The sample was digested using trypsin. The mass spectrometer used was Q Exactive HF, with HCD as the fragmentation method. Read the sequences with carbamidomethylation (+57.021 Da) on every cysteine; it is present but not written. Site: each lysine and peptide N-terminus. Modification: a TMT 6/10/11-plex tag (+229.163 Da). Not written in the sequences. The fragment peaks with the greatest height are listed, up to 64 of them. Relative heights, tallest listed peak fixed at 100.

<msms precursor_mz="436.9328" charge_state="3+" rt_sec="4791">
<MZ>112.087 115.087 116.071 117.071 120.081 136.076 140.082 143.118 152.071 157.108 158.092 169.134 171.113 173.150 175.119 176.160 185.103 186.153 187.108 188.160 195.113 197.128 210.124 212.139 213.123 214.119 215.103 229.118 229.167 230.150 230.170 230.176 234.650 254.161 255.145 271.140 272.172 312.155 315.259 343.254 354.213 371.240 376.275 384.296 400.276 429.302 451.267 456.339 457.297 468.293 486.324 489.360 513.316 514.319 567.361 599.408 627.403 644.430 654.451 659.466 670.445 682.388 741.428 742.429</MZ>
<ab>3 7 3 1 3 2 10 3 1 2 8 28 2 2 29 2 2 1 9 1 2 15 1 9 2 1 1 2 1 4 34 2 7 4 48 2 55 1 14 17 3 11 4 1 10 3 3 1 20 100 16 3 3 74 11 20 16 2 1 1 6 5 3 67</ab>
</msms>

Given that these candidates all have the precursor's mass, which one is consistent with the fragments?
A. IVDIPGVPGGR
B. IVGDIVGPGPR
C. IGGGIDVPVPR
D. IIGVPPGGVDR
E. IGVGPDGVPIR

Answer: C
Matched b and y fragment ions: 3 for A, 3 for B, 13 for C, 4 for D and 3 for E.

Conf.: near certain
Fragment ions:
y1: 175.119
y2: 272.172
y3: 371.240
y4: 468.293
y4^2: 234.650
y5: 567.361
y6: 682.388
b1: 343.254
b2: 400.276
b3: 457.297
b4: 514.319
b5: 627.403
b6: 742.429
y1-18: 157.108
y1-17: 158.092
y2-18: 254.161
y2-17: 255.145
y3-17: 354.213
y4-17: 451.267
a1: 315.259
a3: 429.302
a4: 486.324
a5: 599.408
int(GI-28): 143.118
int(VP-28): 169.134
int(GI): 171.113
int(DV-28): 187.108
int(VP): 197.128
int(DV): 215.103
int(ID): 229.118
int(DVP): 312.155
R-17 immonium: 112.087
intact tag: 230.170